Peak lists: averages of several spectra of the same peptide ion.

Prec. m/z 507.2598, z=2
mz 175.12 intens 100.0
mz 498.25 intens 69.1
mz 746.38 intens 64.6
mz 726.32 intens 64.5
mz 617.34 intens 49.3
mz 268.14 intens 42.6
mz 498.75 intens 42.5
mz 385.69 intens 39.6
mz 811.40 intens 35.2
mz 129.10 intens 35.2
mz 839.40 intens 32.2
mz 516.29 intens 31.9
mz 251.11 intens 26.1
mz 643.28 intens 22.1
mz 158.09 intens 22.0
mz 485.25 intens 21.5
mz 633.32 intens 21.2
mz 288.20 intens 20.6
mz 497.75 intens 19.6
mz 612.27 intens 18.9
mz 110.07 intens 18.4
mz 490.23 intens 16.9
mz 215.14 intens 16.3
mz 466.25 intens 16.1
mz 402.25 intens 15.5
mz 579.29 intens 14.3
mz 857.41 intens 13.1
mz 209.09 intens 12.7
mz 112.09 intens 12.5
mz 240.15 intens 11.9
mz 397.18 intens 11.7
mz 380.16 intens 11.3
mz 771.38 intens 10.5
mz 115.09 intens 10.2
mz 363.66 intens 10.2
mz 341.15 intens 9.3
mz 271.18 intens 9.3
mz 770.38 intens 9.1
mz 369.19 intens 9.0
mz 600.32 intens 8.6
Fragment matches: 112.09 imm R-NH3, 158.09 y(1)-NH3, 175.12 y(1), 240.15 a(2), 251.11 b(2)-NH3, 268.14 b(2), 271.18 y(2)-NH3, 288.20 y(2), 363.66 b(6) 2+, 369.19 a(3), 380.16 b(3)-NH3, 397.18 b(3), 402.25 y(3), 498.25 precursor-H2O 2+, 498.75 precursor-NH3 2+, 516.29 y(4), 612.27 b(5), 617.34 y(5), 726.32 b(6), 746.38 y(6), 811.40 a(7), 839.40 b(7)
ID: Q[Gln->pyro-Glu]RETNNLR, probability 0.99
Modified residues: cyclisation to pyroglutamate on Q1
Elemental formula: C40H68N16O15
Calculated monoisotopic mass: 1012.5050 Da
Share of listed intensity explained: 69%
Order taken from the database: Q1-R2

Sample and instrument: Species: Escherichia coli. Precursors were fragmented using HCD.